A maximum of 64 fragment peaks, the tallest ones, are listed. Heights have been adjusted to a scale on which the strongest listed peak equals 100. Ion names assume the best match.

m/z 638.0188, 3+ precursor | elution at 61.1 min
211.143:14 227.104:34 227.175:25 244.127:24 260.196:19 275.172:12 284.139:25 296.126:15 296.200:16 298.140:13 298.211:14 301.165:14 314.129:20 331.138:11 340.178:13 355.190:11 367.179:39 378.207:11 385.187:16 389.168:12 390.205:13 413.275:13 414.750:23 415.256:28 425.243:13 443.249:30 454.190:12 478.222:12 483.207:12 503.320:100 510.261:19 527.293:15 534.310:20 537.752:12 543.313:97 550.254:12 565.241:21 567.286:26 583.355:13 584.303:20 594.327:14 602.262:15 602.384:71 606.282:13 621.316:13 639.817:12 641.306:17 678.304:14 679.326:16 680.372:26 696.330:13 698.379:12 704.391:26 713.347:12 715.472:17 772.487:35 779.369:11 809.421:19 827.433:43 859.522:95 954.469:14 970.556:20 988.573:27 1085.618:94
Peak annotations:
mz,ion
227.104,int EP
227.175,b2
244.127,int TAA
260.196,y2
284.139,int PW
296.200,b3-H2O
385.187,int PWT
415.256,a4
425.243,b4-H2O
443.249,b4
503.320,y5
534.310,y11-H2O(2+)
543.313,y11(2+)
602.384,y6
715.472,y7
772.487,y8
809.421,b7-H2O
827.433,b7
859.522,y9
970.556,y10-H2O
988.573,y10
1085.618,y11
Proposed sequence: LLSEPWTPESGLVTAALK, probability 99%
Mods: none
Matched intensity: 57%
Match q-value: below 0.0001

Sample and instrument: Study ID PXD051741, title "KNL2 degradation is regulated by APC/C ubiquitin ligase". Sample origin: Arabidopsis thaliana. Conditions of this sample: extract: IgG bead affinity purification, in-gel tryptic digest. Protein cleavage by trypsin. MS used: maXis.